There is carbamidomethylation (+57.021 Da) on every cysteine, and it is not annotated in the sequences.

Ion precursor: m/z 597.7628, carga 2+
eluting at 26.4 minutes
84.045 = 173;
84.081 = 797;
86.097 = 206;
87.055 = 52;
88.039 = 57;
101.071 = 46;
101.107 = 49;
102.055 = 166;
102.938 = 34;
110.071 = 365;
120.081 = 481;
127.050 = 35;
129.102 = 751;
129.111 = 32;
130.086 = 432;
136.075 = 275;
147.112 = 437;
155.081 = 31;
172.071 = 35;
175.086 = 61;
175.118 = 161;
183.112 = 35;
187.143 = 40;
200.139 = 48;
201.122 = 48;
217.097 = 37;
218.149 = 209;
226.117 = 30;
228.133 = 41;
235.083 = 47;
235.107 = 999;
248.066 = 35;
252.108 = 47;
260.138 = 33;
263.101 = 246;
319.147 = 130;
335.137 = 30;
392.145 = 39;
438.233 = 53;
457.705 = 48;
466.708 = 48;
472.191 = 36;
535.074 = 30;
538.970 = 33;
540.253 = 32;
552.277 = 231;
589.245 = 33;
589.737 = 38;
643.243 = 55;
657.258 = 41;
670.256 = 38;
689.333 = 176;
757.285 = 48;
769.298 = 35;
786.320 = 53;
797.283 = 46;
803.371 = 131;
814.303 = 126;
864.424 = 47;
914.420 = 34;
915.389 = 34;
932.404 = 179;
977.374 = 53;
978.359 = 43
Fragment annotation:
m/z 84.05: immonium E-H2O
m/z 84.08: immonium K-NH3
m/z 87.06: immonium N
m/z 88.04: a1
m/z 101.11: immonium K
m/z 102.06: immonium E
m/z 110.07: immonium H
m/z 120.08: immonium F
m/z 129.10: y1-H2O
m/z 130.09: y1-NH3
m/z 136.08: immonium Y
m/z 147.11: y1
m/z 172.07: int. NG
m/z 200.14: y2-H2O
m/z 201.12: y2-NH3
m/z 218.15: y2
m/z 235.11: a2
m/z 252.11: int. NH
m/z 263.10: b2
m/z 392.15: b3
m/z 438.23: y4
m/z 457.71: y8-H2O++
m/z 466.71: y8++
m/z 472.19: int. HNGY
m/z 540.25: y9++
m/z 552.28: y5
m/z 589.25: precursor-NH3++
m/z 643.24: b5
m/z 689.33: y6
m/z 757.29: b6
m/z 797.28: b7-NH3
m/z 803.37: y7
m/z 814.30: b7
m/z 914.42: y8-H2O
m/z 915.39: y8-NH3
m/z 932.40: y8
m/z 977.37: b8
Peptide call: DFENHNGYAK
Probability: 99%
Other candidates: n/a
Chemical formula: C52H71N15O18; Order taken from the database: none

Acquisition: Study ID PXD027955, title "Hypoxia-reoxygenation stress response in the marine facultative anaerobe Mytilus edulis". The sample was taken from Mytilus edulis. The sample: material: digestive gland mitochondria; extract: phosphoprotein enrichment; treatment: hypoxia-reoxygenation (10 min anoxia, 15 min reoxygenation). Protein digestion was performed with trypsin. Spectra from Q Exactive.